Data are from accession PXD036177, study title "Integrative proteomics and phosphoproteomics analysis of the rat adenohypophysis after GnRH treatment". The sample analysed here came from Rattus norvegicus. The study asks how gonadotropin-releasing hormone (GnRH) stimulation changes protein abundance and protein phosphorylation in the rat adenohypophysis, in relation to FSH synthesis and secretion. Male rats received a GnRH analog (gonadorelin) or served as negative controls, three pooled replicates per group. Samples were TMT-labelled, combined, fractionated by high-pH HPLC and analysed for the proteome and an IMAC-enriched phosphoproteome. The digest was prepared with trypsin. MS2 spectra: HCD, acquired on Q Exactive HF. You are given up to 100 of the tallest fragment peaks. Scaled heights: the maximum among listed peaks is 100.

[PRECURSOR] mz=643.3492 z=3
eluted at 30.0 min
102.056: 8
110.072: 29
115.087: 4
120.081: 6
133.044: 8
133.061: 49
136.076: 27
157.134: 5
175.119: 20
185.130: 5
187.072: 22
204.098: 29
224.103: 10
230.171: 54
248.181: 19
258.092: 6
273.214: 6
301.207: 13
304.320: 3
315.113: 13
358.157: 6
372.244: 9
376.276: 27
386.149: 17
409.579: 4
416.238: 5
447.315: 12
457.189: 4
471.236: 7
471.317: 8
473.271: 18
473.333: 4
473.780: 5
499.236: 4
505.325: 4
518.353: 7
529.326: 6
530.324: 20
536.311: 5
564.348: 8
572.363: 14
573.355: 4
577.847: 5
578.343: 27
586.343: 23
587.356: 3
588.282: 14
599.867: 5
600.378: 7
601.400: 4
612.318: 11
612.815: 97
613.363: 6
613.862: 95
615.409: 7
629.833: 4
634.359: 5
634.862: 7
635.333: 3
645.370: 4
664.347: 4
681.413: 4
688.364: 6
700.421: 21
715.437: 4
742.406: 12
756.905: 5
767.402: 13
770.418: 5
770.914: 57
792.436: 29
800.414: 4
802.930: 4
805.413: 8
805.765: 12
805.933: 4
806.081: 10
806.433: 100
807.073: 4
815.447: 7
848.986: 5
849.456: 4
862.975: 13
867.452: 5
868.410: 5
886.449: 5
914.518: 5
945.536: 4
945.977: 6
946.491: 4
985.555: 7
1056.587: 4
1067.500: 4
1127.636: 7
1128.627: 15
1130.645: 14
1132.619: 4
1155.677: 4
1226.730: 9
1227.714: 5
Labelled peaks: y_1 (133.061), y_2 (204.098), y_9 (886.449), b_3 (588.282), b_4 (945.536), b_4^2 (473.271), b_6 (1155.677), b_6^2 (578.343), b_7^2 (613.862), b_9^2 (742.406), b_10^2 (770.914), b_11^2 (806.433), b_12^2 (862.975), y_2-17 (187.072), internal PC(+57.02)G (315.113), internal APC(+57.02)G (386.149), internal PC(+57.02)GAI (499.236), immonium E (102.056), immonium C(cam) (133.044), whole tag (230.171)
Ranking: {"(+229.16)-NEDK(+229.16)PIAPC(+57.02)GAIAN": "almost certain"}
Monoisotopic mass: 1927.0239 Da
Explained intensity: 42%
Backbone bonds with an ion: 10 of 13
Protein match: Cell cycle control protein 50A (Tmem30a, Q6AY41)
Position in protein: 127-140
Measured neutral mass: 1927.026 Da
Order taken from the database: N1-D3, P8-C9